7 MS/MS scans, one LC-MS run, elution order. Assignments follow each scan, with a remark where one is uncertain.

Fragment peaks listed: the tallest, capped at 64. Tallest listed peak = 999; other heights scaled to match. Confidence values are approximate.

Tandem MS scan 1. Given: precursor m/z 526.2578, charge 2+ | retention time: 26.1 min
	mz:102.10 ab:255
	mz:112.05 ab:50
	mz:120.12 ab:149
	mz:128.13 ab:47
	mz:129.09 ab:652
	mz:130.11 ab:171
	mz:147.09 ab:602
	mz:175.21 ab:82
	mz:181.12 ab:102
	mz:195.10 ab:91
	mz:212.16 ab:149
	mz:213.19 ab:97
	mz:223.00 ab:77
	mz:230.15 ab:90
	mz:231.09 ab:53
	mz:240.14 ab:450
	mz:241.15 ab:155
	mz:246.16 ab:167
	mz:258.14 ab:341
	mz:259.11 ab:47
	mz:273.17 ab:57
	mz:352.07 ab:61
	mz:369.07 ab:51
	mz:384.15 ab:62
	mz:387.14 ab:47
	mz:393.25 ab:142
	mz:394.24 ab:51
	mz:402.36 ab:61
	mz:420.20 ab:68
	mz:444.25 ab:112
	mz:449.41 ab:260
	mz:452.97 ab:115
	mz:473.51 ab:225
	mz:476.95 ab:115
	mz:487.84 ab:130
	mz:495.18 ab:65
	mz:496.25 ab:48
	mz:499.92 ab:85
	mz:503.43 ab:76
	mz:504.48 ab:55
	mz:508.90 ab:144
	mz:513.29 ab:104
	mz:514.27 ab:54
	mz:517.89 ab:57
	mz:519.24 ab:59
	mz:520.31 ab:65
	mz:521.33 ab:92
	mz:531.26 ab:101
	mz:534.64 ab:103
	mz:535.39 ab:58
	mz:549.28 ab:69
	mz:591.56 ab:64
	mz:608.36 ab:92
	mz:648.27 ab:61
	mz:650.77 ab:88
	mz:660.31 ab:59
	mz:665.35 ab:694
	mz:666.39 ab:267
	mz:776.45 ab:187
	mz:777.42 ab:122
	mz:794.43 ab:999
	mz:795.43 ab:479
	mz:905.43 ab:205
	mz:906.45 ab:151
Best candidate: [Acetyl]-SQEGSQFVK [0.85]
Formula: C45H70N12O17 | Mass error: +2.7 ppm | Matched intensity: 65% | Bond coverage: 7 of 8 | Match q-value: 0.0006
What each peak is:
147.09	y1
246.16	y2
393.25	y3
521.33	y4
608.36	y5
665.35	y6
794.43	y7
258.14	b2
387.14	b3
444.25	b4
531.26	b5
905.43	b8
129.09	y1-H2O
648.27	y6-NH3
776.45	y7-H2O
240.14	b2-H2O
369.07	b3-H2O
513.29	b5-H2O
102.10	a1
230.15	a2
120.12	immonium F
394.24	y3 M+1
666.39	y6 M+1
795.43	y7 M+1
906.45	b8 M+1

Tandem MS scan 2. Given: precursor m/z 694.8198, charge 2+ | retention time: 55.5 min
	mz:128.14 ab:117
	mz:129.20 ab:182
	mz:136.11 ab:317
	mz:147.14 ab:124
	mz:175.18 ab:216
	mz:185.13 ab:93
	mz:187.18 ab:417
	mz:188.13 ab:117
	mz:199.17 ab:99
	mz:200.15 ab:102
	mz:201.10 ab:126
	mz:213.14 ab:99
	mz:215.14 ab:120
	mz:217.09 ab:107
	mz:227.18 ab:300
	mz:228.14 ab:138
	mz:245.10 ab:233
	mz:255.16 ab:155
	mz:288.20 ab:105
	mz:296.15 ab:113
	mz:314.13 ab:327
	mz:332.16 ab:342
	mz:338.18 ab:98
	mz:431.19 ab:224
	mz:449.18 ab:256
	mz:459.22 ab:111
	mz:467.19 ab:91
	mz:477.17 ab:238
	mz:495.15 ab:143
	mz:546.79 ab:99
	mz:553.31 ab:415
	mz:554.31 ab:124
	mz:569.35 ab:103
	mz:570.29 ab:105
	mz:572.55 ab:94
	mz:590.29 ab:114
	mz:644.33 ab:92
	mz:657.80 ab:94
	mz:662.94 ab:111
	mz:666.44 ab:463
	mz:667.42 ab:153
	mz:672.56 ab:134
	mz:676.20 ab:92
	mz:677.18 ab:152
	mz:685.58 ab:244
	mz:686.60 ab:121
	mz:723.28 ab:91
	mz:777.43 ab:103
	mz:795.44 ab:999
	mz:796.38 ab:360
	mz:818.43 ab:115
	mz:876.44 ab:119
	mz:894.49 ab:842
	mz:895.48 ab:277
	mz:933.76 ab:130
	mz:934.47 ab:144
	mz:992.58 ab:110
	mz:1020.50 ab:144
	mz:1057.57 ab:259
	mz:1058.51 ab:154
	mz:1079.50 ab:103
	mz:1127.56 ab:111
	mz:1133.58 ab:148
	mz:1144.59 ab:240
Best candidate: [Acetyl]-SDSYVELSQYR [0.85]
Formula: C60H89N15O23 | Mass error: -0.4 ppm | Matched intensity: 58% | Bond coverage: 8 of 10 | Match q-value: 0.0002 | Species: Homo sapiens
What each peak is:
175.18	y1
338.18	y2
553.31	y4
666.44	y5
795.44	y6
894.49	y7
1057.57	y8
1144.59	y9
245.10	b2
332.16	b3
495.15	b4
723.28	b6
777.43	y6-H2O
1127.56	y9-NH3
227.18	b2-H2O
314.13	b3-H2O
477.17	b4-H2O
818.43	b7-H2O
217.09	a2
467.19	a4
136.11	immonium Y
554.31	y4 M+1
667.42	y5 M+1
796.38	y6 M+1
895.48	y7 M+1
1058.51	y8 M+1

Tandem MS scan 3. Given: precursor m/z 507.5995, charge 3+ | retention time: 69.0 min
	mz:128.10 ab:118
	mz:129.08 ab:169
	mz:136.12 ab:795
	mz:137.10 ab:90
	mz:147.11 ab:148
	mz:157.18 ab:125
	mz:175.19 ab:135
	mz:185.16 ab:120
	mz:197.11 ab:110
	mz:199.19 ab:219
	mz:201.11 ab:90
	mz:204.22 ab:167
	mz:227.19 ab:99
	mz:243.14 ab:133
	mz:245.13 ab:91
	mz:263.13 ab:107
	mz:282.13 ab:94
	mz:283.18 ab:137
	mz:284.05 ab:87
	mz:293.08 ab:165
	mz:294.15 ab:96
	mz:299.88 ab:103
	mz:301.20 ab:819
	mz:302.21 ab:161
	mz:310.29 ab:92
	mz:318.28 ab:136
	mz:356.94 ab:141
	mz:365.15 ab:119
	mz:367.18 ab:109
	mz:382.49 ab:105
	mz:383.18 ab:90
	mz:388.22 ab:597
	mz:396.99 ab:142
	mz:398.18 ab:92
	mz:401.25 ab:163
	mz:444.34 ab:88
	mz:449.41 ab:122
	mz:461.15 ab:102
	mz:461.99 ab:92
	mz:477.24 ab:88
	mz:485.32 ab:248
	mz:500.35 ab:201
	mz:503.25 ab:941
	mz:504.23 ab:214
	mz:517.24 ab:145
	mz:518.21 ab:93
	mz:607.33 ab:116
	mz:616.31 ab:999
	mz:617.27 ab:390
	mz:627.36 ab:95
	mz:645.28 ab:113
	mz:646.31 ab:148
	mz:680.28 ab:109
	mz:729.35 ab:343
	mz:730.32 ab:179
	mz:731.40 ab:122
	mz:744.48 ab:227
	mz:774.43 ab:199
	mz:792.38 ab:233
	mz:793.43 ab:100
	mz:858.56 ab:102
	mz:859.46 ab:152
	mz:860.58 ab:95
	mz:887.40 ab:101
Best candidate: [Acetyl]-TKEVYELLDSPGK [0.85]
Formula: C68H109N15O24 | Mass error: -0.2 ppm | Matched intensity: 58% | Bond coverage: 9 of 12 | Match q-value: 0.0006 | Species: Homo sapiens
What each peak is:
147.11	y1
204.22	y2
301.20	y3
388.22	y4
503.25	y5
616.31	y6
729.35	y7
365.15	y7(2+)
401.25	b3
201.11	b3(2+)
500.35	b4
792.38	b6
396.99	b6(2+)
129.08	y1-H2O
283.18	y3-H2O
383.18	b3-H2O
646.31	b5-NH3
136.12	immonium Y
504.23	y5 M+1
617.27	y6 M+1
730.32	y7 M+1
793.43	b6 M+1

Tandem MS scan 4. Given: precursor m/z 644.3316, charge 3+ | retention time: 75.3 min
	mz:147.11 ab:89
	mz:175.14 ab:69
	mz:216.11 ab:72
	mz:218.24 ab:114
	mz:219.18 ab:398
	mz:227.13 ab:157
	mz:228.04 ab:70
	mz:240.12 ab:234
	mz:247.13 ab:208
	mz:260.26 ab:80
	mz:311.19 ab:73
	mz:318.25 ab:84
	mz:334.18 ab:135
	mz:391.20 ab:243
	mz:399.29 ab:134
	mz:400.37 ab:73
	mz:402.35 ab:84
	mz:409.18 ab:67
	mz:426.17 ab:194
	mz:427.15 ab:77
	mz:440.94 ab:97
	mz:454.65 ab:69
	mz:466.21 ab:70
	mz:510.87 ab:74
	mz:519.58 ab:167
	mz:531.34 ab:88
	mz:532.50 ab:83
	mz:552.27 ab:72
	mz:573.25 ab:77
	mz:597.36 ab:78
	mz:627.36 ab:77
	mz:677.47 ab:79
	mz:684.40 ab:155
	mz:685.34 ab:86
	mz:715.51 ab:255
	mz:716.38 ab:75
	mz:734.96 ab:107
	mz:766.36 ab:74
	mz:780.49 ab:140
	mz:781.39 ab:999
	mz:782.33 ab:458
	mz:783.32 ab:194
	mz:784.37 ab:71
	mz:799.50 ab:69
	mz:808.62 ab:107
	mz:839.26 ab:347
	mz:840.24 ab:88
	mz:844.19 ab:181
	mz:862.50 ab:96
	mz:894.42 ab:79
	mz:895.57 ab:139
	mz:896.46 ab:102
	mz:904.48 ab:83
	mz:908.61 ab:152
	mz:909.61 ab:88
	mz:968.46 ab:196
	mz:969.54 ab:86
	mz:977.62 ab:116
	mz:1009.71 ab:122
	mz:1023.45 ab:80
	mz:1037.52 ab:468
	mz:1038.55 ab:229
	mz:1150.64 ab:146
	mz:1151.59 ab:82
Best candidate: [Acetyl]-VLSRPNAQELPSMYQR [0.80]
What each peak is:
175.14	y1
466.21	y3
597.36	y4
684.40	y5
781.39	y6
894.42	y7
1023.45	y8
839.26	y14(2+)
895.57	y15(2+)
780.49	b7
908.61	b8
454.65	b8(2+)
1037.52	b9
519.58	b9(2+)
1150.64	b10
227.13	a2
391.20	y6(2+) or b7(2+)
685.34	y5 M+1
782.33	y6 M+1
909.61	b8 M+1
1038.55	b9 M+1

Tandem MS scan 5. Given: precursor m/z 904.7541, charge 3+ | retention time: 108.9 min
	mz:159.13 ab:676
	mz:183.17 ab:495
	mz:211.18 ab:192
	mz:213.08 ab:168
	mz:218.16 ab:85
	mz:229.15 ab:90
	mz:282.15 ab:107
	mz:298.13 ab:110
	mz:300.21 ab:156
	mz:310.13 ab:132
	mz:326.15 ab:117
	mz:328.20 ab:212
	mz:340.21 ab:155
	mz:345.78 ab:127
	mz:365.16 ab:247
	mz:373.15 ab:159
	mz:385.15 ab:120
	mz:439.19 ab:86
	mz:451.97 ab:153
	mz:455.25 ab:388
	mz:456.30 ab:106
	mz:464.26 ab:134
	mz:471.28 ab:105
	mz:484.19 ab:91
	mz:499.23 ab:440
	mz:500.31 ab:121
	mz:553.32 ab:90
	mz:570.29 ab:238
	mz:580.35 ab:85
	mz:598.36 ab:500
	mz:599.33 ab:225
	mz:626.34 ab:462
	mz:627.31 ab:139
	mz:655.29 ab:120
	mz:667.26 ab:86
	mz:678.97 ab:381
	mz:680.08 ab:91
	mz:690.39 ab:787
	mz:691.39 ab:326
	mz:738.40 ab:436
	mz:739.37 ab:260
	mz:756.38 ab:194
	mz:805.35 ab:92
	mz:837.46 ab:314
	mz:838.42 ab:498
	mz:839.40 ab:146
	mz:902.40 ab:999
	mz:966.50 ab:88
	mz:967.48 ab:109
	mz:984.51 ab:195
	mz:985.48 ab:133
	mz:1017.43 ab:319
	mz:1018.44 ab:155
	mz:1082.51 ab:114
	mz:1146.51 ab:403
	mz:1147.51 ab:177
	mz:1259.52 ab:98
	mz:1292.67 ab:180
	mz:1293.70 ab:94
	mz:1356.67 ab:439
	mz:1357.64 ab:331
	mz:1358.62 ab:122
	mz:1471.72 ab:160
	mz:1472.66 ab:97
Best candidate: [Acetyl]-VWGNVGTVEWADPIEDPDPEVM[Oxidation]AK [0.85]
Formula: C121H178N28O41S | Mass error: -0.7 ppm | Matched intensity: 75% | Bond coverage: 17 of 23 | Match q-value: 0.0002
What each peak is:
218.16	y2
365.16	y3
183.17	y3(2+)
464.26	y4
690.39	y6
345.78	y6(2+)
805.35	y7
902.40	y8
451.97	y8(2+)
1017.43	y9
1146.51	y10
1259.52	y11
1471.72	y13
328.20	b2
385.15	b3
499.23	b4
598.36	b5
655.29	b6
756.38	b7
984.51	b9
310.13	b2-H2O
580.35	b5-H2O
738.40	b7-H2O
837.46	b8-H2O
838.42	b8-NH3
966.50	b9-H2O
967.48	b9-NH3
300.21	a2
471.28	a4
570.29	a5
678.97	y12(2+) or b12(2+)
1356.67	y12 or b12
159.13	immonium W
500.31	b4 M+1
599.33	b5 M+1
691.39	y6 M+1
839.40	b8-NH3 M+1
985.48	b9 M+1
1018.44	y9 M+1
1147.51	y10 M+1
1472.66	y13 M+1

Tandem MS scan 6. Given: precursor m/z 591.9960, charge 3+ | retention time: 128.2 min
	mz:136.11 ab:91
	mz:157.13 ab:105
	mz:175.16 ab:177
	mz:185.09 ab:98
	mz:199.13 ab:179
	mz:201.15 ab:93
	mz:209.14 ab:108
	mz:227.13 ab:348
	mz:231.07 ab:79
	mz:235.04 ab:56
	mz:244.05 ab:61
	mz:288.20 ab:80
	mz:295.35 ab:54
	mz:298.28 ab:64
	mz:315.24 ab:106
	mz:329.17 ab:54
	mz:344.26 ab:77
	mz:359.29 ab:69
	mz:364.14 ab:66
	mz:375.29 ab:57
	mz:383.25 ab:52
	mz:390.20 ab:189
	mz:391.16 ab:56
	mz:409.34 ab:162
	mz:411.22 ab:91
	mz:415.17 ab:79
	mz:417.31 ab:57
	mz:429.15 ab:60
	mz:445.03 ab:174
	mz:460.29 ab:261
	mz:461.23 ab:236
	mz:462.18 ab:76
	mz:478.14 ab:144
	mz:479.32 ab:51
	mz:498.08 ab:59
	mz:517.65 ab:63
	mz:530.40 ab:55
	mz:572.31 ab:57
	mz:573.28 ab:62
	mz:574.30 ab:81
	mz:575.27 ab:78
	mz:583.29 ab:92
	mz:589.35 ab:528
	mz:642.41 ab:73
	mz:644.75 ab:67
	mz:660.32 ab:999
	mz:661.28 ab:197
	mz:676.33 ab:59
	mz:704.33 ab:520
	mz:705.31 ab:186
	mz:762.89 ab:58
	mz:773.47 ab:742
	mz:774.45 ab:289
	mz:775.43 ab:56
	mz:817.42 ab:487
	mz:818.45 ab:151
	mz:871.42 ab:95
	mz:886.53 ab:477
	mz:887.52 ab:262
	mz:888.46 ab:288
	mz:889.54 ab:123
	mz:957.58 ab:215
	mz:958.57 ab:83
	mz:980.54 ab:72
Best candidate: [Acetyl]-LAYAENIALLAETALR [0.70]
What each peak is:
175.16	y1
288.20	y2
359.29	y3
460.29	y4
589.35	y5
295.35	y5(2+)
660.32	y6
773.47	y7
886.53	y8
957.58	y9
227.13	b2
390.20	b3
704.33	b6
817.42	b7
409.34	b7(2+)
888.46	b8
445.03	b8(2+)
157.13	y1-H2O
642.41	y6-H2O
209.14	b2-H2O
871.42	b8-NH3
199.13	a2
676.33	a6
136.11	immonium Y
391.16	b3 M+1
661.28	y6 M+1
705.31	b6 M+1
818.45	b7 M+1
887.52	y8 M+1
889.54	b8 M+1
958.57	y9 M+1

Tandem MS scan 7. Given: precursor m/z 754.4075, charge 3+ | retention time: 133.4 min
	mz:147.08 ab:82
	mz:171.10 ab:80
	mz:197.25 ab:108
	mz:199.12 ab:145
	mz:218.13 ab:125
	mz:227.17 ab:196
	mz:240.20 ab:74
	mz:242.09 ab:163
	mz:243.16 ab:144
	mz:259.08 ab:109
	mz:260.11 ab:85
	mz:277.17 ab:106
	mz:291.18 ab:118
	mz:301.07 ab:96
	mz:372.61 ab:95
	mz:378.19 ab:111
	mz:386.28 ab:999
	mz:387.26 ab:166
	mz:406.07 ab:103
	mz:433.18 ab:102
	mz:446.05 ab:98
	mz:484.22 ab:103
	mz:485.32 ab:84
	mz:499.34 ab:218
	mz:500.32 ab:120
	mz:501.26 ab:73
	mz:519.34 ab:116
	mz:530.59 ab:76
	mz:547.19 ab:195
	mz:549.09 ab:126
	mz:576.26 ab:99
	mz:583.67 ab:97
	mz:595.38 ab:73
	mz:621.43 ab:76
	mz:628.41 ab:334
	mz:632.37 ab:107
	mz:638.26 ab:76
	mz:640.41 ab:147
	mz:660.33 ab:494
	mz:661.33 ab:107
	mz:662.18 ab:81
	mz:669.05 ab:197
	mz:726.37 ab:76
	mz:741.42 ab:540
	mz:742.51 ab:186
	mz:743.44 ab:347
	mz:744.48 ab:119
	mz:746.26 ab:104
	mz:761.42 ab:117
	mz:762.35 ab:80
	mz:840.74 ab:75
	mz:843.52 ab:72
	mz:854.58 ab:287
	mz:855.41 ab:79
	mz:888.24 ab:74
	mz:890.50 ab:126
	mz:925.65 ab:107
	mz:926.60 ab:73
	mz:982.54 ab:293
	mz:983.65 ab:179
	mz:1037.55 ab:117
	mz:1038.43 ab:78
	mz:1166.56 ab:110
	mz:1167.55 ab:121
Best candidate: [Acetyl]-LYNNITFEELGALLEIPAAK [0.40]
What each peak is:
147.08	y1
218.13	y2
386.28	y4
499.34	y5
628.41	y6
741.42	y7
854.58	y8
925.65	y9
982.54	y10
433.18	b3
547.19	b4
660.33	b5
761.42	b6
1037.55	b8
1166.56	b9
640.41	b10(2+)
301.07	b2-H2O
743.44	b6-H2O
890.50	b7-H2O
291.18	a2
632.37	a5
669.05	b11(2+) or y13-NH3(2+)
387.26	y4 M+1
661.33	b5 M+1
742.51	y7 M+1
744.48	b6-H2O M+1
855.41	y8 M+1
926.60	y9 M+1
983.65	y10 M+1
1038.43	b8 M+1

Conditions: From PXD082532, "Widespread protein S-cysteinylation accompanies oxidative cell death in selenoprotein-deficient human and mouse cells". The study covers Homo sapiens and Mus musculus. The study asks whether disrupting selenocysteine metabolism upstream of GPX4 drives oxidative cell death, measuring protein S-cysteinylation. PSTK-knockout human HT-1080 cells and Txnrd1-knockout mouse Pfa1 cells were treated with or without buthionine sulfoximine to deplete glutathione, in the presence of liproxstatin-1, and cysteinylated, NEM-capped and unmodified cysteines were quantified in the same run. Proteolysis: trypsin. Acquired on Orbitrap Fusion Lumos with HCD. Fragments were measured at unit resolution, so match them within 0.5 m/z.